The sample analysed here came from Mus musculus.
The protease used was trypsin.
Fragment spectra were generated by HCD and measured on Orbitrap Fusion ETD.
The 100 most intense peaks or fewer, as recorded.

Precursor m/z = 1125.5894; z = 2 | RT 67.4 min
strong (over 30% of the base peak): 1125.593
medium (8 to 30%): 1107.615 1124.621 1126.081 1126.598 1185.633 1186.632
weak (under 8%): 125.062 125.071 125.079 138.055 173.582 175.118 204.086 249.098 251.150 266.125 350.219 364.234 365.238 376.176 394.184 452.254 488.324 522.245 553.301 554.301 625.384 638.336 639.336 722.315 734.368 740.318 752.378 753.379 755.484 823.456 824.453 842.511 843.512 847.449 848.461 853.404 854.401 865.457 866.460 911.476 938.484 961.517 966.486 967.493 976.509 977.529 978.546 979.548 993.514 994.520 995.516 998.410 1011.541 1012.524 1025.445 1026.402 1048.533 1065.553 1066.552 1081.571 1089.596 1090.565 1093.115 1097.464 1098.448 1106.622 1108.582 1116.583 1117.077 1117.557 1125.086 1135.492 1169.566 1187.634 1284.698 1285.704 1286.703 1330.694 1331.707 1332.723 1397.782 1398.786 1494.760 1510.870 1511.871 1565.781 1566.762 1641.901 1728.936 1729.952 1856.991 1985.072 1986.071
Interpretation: HQQQSMLLVPMDSPGITVIR (firm)
Mods: none
Formula: C97H164N28O29S2
Calculated mass: 2249.1660 Da
Error: -0.8 ppm
Share of listed intensity explained: 59%
Bonds covered: 12 of 19
Order not shown by the fragments: H1-Q2, P10-D12, P14-I16, T17-I19
Peak annotations: 175.118 -> y1; 249.098 -> b2-NH3; 266.125 -> b2; 376.176 -> b3-H2O; 394.184 -> b3; 488.324 -> y4; 522.245 -> b4; 722.315 -> b6-H2O; 740.318 -> b6; 755.484 -> y7; 842.511 -> y8; 843.512 -> y8 iso1; 853.404 -> b7; 854.401 -> b7 iso1; 938.484 -> a8; 966.486 -> b8; 967.493 -> b8 iso1; 1048.533 -> b9-NH3; 1065.553 -> b9; 1066.552 -> b9 iso1; 1116.583 -> p-H2O++; 1117.077 -> p-H2O++ iso1; 1125.593 -> p++; 1185.633 -> y11; 1186.632 -> y11 iso1; 1187.634 -> y11 iso2; 1284.698 -> y12; 1285.704 -> y12 iso1; 1286.703 -> y12 iso2; 1397.782 -> y13; 1398.786 -> y13 iso1; 1510.870 -> y14; 1511.871 -> y14 iso1; 1641.901 -> y15; 1728.936 -> y16; 1729.952 -> y16 iso1; 1856.991 -> y17; 1985.072 -> y18; 1986.071 -> y18 iso1